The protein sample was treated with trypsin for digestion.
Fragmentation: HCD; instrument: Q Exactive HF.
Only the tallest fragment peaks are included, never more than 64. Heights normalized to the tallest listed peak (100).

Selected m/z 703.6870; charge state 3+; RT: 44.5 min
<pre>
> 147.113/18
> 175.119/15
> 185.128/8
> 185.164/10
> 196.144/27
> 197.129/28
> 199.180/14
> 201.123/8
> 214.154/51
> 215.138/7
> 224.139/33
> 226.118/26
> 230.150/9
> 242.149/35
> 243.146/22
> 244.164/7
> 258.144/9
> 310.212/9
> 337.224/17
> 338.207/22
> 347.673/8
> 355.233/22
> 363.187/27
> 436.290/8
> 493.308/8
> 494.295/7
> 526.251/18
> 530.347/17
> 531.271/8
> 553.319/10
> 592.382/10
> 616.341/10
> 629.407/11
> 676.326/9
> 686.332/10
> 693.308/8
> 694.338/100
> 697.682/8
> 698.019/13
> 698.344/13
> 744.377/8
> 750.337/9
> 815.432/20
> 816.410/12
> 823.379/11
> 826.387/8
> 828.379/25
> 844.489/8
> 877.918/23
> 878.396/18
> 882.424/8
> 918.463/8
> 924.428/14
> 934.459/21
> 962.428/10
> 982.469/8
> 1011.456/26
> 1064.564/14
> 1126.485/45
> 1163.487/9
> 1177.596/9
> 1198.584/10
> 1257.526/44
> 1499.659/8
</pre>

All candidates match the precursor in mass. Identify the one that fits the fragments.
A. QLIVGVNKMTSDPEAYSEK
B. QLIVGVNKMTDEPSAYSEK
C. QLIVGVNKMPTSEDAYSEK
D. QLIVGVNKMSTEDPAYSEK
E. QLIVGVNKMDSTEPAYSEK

Result: E, QLIVGVNKMDSTEPAYSEK. Matched fragment ions of the b and y series: 14 for A, 13 for B, 13 for C, 15 for D and 18 for E.

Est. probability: 99%
Peaks accounted for: y1 147.113, a2 214.154, b2-H2O 224.139, b2 242.149, NK internal 243.146, y2-H2O 258.144, b3-H2O 337.224, b3-NH3 338.207, y6++ 347.673, b3 355.233, y3 363.187, b4-H2O 436.290, b5-H2O 493.308, b5-NH3 494.295, y4 526.251, b6-H2O 592.382, y6-H2O 676.326, y12++ 693.308, y6 694.338, prec-H2O+++ 697.682, prec-NH3+++ 698.019, y13++ 750.337, y7 823.379, y15++ 828.379, y16++ 877.918, y8 924.428, y17++ 934.459, y9 1011.456, y10 1126.485, y11 1257.526, y13 1499.659